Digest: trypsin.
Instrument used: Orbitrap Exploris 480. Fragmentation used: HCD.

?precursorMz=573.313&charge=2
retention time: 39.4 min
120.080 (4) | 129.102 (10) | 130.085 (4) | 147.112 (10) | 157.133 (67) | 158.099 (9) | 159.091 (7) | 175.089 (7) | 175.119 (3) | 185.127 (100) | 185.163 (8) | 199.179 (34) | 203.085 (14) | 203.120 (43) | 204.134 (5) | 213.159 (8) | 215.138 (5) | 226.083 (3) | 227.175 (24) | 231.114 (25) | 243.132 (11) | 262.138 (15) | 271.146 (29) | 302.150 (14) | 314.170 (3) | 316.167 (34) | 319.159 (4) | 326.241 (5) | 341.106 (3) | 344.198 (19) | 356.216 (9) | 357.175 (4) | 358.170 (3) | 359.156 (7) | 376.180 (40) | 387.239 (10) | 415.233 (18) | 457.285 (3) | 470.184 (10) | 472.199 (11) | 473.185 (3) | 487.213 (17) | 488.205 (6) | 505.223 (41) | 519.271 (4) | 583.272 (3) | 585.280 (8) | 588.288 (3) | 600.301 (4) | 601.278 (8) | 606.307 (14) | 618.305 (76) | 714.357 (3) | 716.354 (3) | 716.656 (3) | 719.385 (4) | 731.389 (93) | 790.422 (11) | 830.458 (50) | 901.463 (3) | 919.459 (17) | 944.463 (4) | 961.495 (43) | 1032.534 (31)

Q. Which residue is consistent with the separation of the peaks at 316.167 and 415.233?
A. The step is 99.066; valine (V) has residue mass 99.068 and matches it.

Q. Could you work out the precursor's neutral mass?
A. The value is 1144.611 Da, the product of (m/z − 1.00728) and 2.

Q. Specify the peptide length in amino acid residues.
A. Number of residues: 10.

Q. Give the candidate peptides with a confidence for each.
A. IAMVILENDK (very strong, 99%)

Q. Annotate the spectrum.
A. [(147.112, "y1"), (262.138, "y2"), (376.180, "y3"), (505.223, "y4"), (618.305, "y5"), (731.389, "y6"), (830.458, "y7"), (961.495, "y8"), (1032.534, "y9"), (185.127, "b2"), (316.167, "b3"), (415.233, "b4"), (129.102, "y1-H2O"), (130.085, "y1-NH3"), (358.170, "y3-H2O"), (359.156, "y3-NH3"), (487.213, "y4-H2O"), (600.301, "y5-H2O"), (601.278, "y5-NH3"), (714.357, "y6-NH3"), (944.463, "y8-NH3"), (157.133, "a2"), (387.239, "a4"), (175.089, "AM-CO internal"), (185.163, "VI-CO internal"), (203.085, "AM internal"), (203.120, "MV-CO internal"), (213.159, "VI internal"), (215.138, "LE-CO internal"), (231.114, "MV internal"), (243.132, "LE internal"), (302.150, "AMV internal"), (326.241, "VIL internal"), (344.198, "MVI internal"), (357.175, "LEN internal"), (457.285, "MVIL internal"), (472.199, "LEND internal")]
Another precursor seems to contribute: LLEAISSLDGK, charge 2, m/z 573.32; its peaks: y2 204.134, b2 227.175, y3 319.159, b3 356.216, y5 519.271, y6 606.307, y7 719.385, y8 790.422